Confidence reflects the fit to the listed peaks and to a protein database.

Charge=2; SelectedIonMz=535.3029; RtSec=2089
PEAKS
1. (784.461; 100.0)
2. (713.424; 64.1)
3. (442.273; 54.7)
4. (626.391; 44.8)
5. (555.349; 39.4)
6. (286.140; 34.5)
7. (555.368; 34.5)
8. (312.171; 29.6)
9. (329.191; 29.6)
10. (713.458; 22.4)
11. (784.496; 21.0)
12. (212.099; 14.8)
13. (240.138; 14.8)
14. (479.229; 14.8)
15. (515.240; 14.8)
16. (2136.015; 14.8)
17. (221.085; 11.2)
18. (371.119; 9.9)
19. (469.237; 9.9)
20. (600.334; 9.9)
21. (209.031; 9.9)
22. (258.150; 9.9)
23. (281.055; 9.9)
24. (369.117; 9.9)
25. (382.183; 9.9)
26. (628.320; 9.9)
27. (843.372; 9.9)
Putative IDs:
1) DGIASAILPGR [very high]
Modifications: none | Formula: C46H80N14O15 | Calculated mass: 1068.5928 Da | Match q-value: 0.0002 | Protein match: Dihydrofolate synthase/folylpolyglutamate synthase (folC, P08192) | Protein positions: 279-289 | Organism: Escherichia coli | Precursor neutral mass: 1068.591 Da | Order not shown by the fragments: D1-I3, P9-R11
Fragment annotation:
- 784.461: y8
- 713.424: y7
- 442.273: y4
- 626.391: y6
- 555.349: y5
- 286.140: b3
- 329.191: y3
- 515.240: b6
- 628.320: b7

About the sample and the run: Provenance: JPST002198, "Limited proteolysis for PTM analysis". The proteins were cleaved with trypsin. Instrument: TripleTOF 5600.